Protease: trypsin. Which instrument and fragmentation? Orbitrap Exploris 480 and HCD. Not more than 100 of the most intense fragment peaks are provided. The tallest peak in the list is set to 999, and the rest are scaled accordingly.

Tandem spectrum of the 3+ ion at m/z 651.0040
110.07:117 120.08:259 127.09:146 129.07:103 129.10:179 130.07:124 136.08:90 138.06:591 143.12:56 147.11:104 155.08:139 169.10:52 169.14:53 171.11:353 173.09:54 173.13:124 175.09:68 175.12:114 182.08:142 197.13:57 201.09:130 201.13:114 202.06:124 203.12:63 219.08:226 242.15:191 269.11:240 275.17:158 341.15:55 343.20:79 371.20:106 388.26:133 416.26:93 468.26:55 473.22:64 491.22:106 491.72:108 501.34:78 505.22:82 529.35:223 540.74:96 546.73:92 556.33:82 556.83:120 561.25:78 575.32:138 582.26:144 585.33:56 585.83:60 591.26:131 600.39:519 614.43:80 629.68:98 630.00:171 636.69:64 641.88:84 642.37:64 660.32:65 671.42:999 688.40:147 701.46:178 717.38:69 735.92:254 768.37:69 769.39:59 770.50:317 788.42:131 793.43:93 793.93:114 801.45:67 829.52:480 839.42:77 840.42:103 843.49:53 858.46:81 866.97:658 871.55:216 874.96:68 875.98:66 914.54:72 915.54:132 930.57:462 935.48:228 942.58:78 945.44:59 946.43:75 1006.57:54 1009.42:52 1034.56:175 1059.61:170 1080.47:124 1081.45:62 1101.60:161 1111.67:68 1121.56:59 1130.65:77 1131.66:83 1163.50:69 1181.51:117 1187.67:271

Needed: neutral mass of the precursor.
(m/z − 1.00728) × 3 = 1949.990 Da.

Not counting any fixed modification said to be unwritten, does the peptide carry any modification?
Yes, as follows: oxidation on M2.

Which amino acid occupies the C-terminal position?
Arginine, R.

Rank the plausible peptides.
AM[Oxidation]FDERGWATVAALQLR [secure, 99%]

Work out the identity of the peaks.
* 175.12 = y1
* 416.26 = y3
* 529.35 = y4
* 600.39 = y5
* 671.42 = y6
* 770.50 = y7
* 871.55 = y8
* 942.58 = y9
* 735.92 = y13^2
* 793.43 = y14^2
* 866.97 = y15^2
* 219.08 = b2
* 1009.42 = b8
* 505.22 = b8^2
* 1080.47 = b9
* 540.74 = b9^2
* 1181.51 = b10
* 591.26 = b10^2
* 768.37 = b14^2
* 858.46 = y15-NH3^2
* 155.08 = b2-CH4SO
* 1163.50 = b10-H2O
* 582.26 = b10-H2O^2
* 343.20 = internal ATVA
* 120.08 = Imm-F
* 793.93 = y14^2 isotope
Looks chimeric with: IGAETGASILLGAK/2 at m/z 650.88, with y1 147.11, b2 171.11, b3 242.15, y3 275.17, b4 371.20, y4 388.26, y5 501.34, y6 614.43, y7 701.46, y9 829.52, y10 930.57, y11 1059.61, y12 1130.65, y13 1187.67